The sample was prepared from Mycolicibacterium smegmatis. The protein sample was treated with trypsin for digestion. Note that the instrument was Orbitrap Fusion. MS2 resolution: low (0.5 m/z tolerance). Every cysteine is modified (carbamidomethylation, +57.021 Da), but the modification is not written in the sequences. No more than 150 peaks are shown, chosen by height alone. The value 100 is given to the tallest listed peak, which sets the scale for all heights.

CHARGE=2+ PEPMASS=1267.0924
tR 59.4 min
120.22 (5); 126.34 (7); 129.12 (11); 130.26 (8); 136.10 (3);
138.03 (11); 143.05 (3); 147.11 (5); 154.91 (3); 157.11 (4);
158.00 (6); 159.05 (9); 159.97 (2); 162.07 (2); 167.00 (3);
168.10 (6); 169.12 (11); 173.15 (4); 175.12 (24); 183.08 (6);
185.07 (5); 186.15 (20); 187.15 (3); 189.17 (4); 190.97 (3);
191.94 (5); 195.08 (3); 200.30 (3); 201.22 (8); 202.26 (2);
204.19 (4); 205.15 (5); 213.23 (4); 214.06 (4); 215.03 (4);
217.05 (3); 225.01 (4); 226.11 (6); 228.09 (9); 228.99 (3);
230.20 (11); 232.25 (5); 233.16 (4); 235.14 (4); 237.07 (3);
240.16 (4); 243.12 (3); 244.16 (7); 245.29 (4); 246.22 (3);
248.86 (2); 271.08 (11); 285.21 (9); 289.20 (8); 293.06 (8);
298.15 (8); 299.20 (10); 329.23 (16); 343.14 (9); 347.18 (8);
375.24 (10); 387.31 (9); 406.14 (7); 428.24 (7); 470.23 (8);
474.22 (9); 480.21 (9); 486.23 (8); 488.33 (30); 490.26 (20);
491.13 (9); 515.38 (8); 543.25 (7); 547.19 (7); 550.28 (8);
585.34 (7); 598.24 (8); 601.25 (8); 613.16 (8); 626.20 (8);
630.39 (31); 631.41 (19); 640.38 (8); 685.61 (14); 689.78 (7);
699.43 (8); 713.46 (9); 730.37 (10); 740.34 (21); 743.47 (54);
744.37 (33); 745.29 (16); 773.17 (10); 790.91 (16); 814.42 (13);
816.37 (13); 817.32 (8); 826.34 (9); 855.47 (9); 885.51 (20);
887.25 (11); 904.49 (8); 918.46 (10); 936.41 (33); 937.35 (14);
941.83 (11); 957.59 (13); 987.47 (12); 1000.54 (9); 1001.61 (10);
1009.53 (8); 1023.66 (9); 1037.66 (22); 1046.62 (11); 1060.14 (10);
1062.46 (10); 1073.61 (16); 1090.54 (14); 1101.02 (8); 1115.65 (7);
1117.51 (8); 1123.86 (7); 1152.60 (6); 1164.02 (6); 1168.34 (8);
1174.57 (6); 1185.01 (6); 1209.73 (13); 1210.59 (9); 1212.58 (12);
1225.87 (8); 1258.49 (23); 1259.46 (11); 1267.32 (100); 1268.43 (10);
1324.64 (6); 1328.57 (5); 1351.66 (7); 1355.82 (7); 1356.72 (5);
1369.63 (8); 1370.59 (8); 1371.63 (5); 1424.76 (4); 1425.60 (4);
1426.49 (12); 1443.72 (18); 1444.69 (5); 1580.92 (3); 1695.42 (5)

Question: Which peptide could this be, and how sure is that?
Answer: SVAETMGNYHPHGDASIYDTLVR 0.98

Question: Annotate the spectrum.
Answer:
136.10: imm(Y)
157.11: y1-H2O
159.05: a2
169.12: b2-H2O
175.12: y1
187.15: b2
230.20: a3
240.16: b3-H2O
387.31: y3 or b4
470.23: b5-H2O
488.33: y4
601.25: b6-H2O
790.91: y14++
936.41: b9-NH3
937.35: b9-NH3 13C
1023.66: y18++ or b19++
1037.66: y9
1062.46: a10
1090.54: b10
1152.60: y10
1209.73: y11
1210.59: y11 13C
1258.49: precursor-H2O++
1324.64: b12
1425.60: y13-H2O
1443.72: y13
1444.69: y13 13C
1580.92: y14

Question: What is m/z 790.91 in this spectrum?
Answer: That peak, m/z 790.91, is y14++: the last 14 residues (HPHGDASIYDTLVR), charge 2+.

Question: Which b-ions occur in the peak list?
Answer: b2, b10 and b12.

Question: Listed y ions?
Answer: y1, y4, y9, y10, y11, y13 and y14.

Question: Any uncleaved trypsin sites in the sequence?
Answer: The peptide contains none.